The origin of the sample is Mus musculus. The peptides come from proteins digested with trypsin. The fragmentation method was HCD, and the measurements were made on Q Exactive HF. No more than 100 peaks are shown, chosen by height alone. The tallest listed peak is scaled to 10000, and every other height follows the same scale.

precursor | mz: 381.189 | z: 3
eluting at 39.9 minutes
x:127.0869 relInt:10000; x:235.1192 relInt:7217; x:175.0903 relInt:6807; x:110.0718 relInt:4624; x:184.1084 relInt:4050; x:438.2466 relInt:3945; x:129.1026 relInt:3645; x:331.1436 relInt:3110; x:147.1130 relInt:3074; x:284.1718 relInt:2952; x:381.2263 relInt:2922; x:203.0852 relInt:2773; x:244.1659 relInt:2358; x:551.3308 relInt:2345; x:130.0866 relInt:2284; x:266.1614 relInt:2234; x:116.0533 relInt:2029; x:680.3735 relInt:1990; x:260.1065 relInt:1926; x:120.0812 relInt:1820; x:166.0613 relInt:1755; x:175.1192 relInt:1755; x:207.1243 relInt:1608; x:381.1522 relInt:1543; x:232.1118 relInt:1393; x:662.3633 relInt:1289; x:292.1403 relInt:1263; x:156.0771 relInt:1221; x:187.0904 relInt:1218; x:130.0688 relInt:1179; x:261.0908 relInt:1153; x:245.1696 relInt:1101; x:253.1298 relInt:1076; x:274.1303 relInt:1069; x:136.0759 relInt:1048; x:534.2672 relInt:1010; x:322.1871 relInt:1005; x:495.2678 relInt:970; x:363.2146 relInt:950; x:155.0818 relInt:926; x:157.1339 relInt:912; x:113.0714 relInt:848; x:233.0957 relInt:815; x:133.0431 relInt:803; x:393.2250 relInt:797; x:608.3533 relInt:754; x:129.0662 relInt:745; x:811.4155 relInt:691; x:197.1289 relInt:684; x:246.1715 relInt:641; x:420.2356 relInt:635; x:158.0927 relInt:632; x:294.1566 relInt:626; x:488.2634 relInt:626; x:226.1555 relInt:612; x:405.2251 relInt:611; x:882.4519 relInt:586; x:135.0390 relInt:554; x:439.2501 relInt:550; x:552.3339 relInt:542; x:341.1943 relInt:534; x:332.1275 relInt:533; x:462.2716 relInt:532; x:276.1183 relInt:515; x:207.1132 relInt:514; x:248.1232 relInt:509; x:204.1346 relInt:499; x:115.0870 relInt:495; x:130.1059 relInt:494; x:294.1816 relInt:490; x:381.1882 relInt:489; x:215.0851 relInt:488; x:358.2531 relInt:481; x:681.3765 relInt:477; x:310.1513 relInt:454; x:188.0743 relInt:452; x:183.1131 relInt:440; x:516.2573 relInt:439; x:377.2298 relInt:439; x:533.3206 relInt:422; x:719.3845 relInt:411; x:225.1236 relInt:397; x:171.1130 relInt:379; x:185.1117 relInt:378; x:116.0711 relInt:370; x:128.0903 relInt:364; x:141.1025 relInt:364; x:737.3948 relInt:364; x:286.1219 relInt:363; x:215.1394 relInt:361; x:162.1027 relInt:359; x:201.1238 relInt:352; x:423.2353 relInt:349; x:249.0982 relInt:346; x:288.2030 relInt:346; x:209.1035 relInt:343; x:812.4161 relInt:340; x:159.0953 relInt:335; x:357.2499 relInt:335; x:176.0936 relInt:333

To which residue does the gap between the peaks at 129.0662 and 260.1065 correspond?
The gap equals 131.0403 and corresponds to methionine (M), which has a residue mass of 131.0405.

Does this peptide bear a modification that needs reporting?
Yes. To report: carbamidomethylation on the N-terminus.

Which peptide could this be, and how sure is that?
[+57.0215]-AMAMELGPHK (confidence 85%); anything else (confidence 15%)

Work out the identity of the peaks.
110.0718: Imm-H, 129.0662: b1, 129.1026: y1-H2O, 130.0866: y1-NH3, 130.1059: y1-H2O M+1, 147.1130: y1, 232.1118: a2, 260.1065: b2, 266.1614: y2-H2O, 284.1718: y2, 292.1403: internal-GPH, 331.1436: b3, 332.1275: internal-AME, 363.2146: y3-H2O, 381.1882: p(3+), 405.2251: internal-LGPH, 420.2356: y4-H2O, 438.2466: y4, 439.2501: y4 M+1, 551.3308: y5, 552.3339: y5 M+1, 662.3633: y6-H2O, 680.3735: y6, 681.3765: y6 M+1, 811.4155: y7, 812.4161: y7 M+1, 882.4519: y8

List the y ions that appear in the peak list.
y1, y2, y4, y5, y6, y7 and y8.